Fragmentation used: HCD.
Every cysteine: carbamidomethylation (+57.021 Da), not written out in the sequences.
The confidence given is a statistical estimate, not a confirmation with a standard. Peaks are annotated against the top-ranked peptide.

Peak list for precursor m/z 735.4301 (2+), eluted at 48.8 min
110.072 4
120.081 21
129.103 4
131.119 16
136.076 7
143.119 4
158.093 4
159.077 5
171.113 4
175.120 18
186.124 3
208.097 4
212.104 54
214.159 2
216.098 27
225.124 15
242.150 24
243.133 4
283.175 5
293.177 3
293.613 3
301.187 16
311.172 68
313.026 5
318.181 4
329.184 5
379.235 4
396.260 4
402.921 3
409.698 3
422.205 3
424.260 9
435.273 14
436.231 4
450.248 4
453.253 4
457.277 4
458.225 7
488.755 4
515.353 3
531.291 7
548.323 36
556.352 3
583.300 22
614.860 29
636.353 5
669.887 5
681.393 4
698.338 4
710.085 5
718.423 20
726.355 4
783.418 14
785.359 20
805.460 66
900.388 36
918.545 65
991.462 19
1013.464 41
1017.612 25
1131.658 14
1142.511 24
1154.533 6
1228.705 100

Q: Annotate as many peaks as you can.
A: {"175.12": "y1 +R", "548.32": "y4 +PIY", "718.42": "y6 +GI", "805.46": "y7 +S", "918.55": "y8 +I", "1017.61": "y9 +V", "1131.66": "y10 +N", "1228.71": "y11 +P", "614.86": "y11²⁺", "242.15": "b2 +IQ", "453.25": "b4 +PN", "158.09": "y1-NH3", "531.29": "y4-NH3", "669.89": "y12-H2O²⁺", "225.12": "b2-NH3", "214.16": "a2", "143.12": "internal GI-CO", "171.11": "internal GI", "212.10": "internal PN", "311.17": "internal PNV", "424.26": "internal PNVI", "136.08": "immonium Y"}

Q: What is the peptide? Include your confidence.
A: IQPNVISGIPIYR [0.99]

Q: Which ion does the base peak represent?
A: It is y11 at m/z 1228.705: the last 11 residues (PNVISGIPIYR), charge 1+.